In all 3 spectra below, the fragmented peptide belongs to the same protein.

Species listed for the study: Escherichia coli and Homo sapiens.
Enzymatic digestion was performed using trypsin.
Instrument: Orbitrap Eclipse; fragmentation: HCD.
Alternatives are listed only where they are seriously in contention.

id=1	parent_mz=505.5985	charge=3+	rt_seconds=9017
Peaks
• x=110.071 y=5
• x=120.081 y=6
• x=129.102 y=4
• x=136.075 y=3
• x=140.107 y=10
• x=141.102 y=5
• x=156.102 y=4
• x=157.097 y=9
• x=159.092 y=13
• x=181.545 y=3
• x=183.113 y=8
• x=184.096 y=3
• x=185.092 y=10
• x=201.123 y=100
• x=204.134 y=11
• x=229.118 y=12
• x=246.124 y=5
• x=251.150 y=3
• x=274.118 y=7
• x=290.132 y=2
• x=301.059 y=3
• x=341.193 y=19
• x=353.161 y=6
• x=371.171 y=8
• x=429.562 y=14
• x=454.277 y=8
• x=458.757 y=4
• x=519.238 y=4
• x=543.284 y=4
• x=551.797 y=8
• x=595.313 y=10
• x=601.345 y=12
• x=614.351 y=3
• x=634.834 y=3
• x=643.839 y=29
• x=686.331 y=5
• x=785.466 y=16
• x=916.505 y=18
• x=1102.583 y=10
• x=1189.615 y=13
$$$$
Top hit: DLPSWMK[Propionyl]FLHGK
Confidence: 0.90
Ion assignments:
a2 201.12
y10^2 643.84
y3 341.19
y7 916.51
y6 785.47
y10^3 429.56
immonium W 159.09
y9 1189.62
y5 601.35
b2 229.12
y2 204.13
internal PS 185.09
y8 1102.58
y9^2 595.31
internal PS-28 157.10
y8^2 551.80
y4 454.28
internal PSW 371.17
internal SW 274.12
internal PSW-18 353.16
immonium F 120.08
internal SW-28 246.12
immonium H 110.07
internal PSWMK[Propionyl] 686.33
y1-18 129.10
y8-17^2 543.28
y7^2 458.76
y10-18^2 634.83
internal LH 251.15

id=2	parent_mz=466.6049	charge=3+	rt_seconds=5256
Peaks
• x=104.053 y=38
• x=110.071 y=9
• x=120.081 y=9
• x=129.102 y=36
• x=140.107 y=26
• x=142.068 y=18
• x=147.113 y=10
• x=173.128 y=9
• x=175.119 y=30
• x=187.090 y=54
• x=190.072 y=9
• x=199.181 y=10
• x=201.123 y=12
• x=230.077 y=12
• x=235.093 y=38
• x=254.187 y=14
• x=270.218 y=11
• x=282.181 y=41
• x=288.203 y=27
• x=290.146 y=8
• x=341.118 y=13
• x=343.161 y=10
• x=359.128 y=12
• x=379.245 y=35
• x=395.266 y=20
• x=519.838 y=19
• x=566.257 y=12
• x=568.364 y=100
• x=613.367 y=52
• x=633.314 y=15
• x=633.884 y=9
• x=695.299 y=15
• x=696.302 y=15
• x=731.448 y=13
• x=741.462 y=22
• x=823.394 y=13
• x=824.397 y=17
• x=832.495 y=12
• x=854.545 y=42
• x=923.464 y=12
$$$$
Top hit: MMPK[Propionyl]LKPVELR
Confidence: 0.90
Ion assignments:
y9^2 568.36
y5 613.37
y7 854.55
internal PK[Propionyl] 282.18
a2 235.09
immonium M 104.05
y9^3 379.25
y1 175.12
y2 288.20
y6 741.46
internal PK[Propionyl]L 395.27
y8^2 519.84
internal PK[Propionyl]-28 254.19
y10^2 633.88

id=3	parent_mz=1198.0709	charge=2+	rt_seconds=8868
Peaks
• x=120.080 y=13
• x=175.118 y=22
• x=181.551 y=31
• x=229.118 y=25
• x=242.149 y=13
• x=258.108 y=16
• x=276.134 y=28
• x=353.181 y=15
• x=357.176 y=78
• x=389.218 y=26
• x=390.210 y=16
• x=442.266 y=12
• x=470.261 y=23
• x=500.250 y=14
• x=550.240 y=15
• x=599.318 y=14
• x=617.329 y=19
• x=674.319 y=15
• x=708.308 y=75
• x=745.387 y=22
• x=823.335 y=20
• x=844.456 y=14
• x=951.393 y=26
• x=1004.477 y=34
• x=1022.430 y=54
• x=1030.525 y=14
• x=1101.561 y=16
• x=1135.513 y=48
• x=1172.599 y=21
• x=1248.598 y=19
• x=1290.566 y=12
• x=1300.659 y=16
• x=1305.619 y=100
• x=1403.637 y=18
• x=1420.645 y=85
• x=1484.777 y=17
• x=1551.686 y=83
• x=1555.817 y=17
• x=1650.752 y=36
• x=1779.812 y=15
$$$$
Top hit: VEQLFQVMN[Deamidated]GILAQDSAC[Carbamidomethyl]SQR
Confidence: 0.99
Ion assignments:
y12 1305.62
y13 1420.65
y14 1551.69
b3 357.18
y6 708.31
y9 1022.43
y10 1135.51
y15 1650.75
internal FQ 276.13
y8 951.39
internal QLF 389.22
b2 229.12
b4 470.26
b6 745.39
y1 175.12
y7 823.34
y11 1248.60
b5 617.33
internal EQ 258.11
y3 390.21
y4 550.24
b7 844.46
b5-18 599.32
immonium F 120.08
internal QL 242.15
a4 442.27

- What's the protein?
  DNA-dependent protein kinase catalytic subunit (PRKDC, P78527, Homo sapiens).